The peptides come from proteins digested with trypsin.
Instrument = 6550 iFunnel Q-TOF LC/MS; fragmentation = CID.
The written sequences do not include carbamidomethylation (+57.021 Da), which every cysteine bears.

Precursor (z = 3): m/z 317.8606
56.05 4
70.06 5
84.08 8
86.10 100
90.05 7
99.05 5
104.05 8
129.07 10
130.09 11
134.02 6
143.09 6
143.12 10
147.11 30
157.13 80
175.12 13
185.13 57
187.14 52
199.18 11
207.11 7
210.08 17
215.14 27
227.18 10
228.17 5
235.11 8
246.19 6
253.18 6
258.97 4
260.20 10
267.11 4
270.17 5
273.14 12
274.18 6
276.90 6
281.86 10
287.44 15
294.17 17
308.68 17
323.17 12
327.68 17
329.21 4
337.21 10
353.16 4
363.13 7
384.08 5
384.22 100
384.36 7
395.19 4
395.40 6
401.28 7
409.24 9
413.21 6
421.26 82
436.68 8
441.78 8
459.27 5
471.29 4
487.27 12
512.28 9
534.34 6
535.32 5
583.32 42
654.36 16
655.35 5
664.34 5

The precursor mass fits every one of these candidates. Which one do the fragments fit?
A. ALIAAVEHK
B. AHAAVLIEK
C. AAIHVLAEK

ALIAAVEHK (A). The b and y ion matches total 9 for A, 1 for B and 1 for C.

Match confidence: 98%
What each peak is: 84.08 immonium K-NH3, 86.10 immonium L/I, 147.11 y1, 157.13 a2, 185.13 b2, 199.18 internal-LI-CO, 207.11 y3^2+, 227.18 internal-LI, 267.11 internal-EH, 327.68 y6^2+, 384.22 y7^2+, 413.21 y3, 512.28 y4, 583.32 y5, 654.36 y6